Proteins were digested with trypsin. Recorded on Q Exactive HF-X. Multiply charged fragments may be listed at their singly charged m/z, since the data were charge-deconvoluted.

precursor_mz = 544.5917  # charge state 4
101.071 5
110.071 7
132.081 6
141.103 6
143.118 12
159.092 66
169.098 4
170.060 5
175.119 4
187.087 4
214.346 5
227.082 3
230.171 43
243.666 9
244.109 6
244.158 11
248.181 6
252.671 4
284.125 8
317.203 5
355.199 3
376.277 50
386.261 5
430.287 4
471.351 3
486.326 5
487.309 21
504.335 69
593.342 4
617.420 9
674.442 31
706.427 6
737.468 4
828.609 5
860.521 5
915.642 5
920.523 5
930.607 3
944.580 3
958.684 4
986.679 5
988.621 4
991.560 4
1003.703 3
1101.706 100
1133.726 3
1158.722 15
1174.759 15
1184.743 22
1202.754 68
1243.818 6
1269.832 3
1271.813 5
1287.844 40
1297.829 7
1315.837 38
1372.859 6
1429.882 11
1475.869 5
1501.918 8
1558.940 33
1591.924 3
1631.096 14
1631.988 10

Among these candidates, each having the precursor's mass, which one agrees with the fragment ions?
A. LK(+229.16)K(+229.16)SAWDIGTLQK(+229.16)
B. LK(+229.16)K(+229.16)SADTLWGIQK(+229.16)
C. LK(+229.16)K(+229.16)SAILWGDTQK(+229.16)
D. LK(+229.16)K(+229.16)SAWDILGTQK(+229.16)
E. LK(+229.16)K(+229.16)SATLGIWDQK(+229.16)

The peptide is LK(+229.16)K(+229.16)SADTLWGIQK(+229.16) (B). The b and y ions that match come to 9 for A, 16 for B, 7 for C, 7 for D and 7 for E.

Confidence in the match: 99%
Marked peaks: y1 at 376.277, y2 at 504.335, y2^2 at 252.671, y3 at 617.420, y4 at 674.442, y5 at 860.521, y6^2 at 487.309, b2 at 471.351, b3 at 828.609, b4 at 915.642, b5 at 986.679, b6 at 1101.706, b7 at 1202.754, b8 at 1315.837, b9 at 1501.918, b10 at 1558.940, y2-H2O at 486.326, y2-NH3^2 at 244.158, b7-H2O at 1184.743, b8-H2O at 1297.829, a5 at 958.684, a7 at 1174.759, a8 at 1287.844, internal WG at 244.109, imm Q at 101.071, imm W at 159.092, cleaved tag at 230.171